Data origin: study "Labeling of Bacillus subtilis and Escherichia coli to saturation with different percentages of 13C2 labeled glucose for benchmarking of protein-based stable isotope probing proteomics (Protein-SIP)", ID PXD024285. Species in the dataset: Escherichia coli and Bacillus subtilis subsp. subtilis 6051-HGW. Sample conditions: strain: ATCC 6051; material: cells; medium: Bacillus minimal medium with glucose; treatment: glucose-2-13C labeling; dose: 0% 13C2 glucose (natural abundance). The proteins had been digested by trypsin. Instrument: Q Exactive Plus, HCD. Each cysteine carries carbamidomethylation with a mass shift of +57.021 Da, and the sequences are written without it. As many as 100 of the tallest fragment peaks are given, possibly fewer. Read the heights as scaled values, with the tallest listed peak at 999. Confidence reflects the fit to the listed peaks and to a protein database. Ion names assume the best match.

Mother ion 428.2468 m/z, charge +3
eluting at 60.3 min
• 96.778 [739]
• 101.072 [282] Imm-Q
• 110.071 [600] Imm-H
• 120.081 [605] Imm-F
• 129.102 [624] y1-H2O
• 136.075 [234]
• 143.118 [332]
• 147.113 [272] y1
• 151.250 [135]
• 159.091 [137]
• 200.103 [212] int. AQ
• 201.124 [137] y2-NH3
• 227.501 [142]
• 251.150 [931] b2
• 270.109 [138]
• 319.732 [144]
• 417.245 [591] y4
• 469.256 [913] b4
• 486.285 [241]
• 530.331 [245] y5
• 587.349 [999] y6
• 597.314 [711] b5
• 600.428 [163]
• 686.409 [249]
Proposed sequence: HLFAQVGLAQAK
Assignment confidence: 99%
Precursor error: -0.6 ppm | Measured neutral mass: 1281.719 Da | Order not shown by the fragments: H1-L2, F3-A4, A9-A11